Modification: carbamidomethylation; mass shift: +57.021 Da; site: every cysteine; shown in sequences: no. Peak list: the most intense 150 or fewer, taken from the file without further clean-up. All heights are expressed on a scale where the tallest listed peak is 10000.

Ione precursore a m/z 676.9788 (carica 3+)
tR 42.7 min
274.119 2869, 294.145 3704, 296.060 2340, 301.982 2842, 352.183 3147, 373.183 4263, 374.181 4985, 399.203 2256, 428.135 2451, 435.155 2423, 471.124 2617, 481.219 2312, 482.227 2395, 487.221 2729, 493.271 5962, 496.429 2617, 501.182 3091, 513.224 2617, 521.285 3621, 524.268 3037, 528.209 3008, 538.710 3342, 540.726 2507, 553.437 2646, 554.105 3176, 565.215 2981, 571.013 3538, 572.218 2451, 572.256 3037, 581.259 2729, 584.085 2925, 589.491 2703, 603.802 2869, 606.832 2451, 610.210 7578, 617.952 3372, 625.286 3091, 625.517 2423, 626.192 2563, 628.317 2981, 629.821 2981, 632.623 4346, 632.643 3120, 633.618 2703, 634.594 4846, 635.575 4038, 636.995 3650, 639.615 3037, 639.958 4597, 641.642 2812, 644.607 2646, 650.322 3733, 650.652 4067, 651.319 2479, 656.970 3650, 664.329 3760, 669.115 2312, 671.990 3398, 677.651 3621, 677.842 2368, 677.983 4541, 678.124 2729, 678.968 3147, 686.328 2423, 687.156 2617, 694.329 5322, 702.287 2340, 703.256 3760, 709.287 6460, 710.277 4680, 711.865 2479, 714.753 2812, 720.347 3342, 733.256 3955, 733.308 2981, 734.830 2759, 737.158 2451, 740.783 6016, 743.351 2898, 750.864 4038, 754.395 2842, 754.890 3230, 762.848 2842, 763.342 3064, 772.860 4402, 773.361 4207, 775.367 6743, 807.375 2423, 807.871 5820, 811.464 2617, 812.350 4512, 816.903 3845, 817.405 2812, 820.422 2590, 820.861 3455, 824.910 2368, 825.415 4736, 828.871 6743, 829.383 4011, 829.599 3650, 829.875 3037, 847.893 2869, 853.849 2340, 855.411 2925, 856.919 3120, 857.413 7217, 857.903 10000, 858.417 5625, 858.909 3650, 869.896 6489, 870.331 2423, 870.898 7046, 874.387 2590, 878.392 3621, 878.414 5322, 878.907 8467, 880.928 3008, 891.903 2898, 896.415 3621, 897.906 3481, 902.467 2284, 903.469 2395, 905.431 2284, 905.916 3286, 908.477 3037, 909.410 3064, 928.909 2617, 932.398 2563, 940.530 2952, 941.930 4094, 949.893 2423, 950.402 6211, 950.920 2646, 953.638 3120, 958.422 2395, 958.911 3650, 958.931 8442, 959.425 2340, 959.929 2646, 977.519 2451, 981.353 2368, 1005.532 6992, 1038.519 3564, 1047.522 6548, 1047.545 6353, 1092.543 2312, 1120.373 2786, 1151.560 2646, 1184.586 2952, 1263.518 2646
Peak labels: 775.37 [b13^2+], 828.87 [y13^2+], 869.90 [y14-NH3^2+], 1047.55 [y7], 878.41 [y14^2+], 373.18 [b3], 941.93 [b15^2+], 294.15 [y2], 763.34 [y12-NH3^2+], 524.27 [y7^2+], 628.32 [y9^2+], 1184.59 [y8], 743.35 [y11^2+], 274.12 [b2], 762.85 [y12-H2O^2+], 734.83 [y11-NH3^2+], 487.22 [b4], 949.89 [y15-NH3^2+], 958.42 [y15^2+]
Likeliest peptide: ICVNGDDAHPLWK[+43.0058]WM[+15.9949]K
Match probability: 0.55
Other possibilities: ICVNGDDAHPLWKWM[+15.9949]K[+43.0058] - 0.20; other - 0.25
Observed mass: 2027.915 Da

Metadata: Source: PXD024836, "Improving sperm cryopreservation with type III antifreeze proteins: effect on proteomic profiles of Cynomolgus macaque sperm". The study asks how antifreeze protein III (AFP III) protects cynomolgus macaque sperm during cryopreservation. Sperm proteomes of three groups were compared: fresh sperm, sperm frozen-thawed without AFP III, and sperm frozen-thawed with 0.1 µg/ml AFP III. Conditions of this sample: organism: Macaca fascicularis; material: sperm. The peptides result from digestion with trypsin. For these measurements the instrument was timsTOF Pro.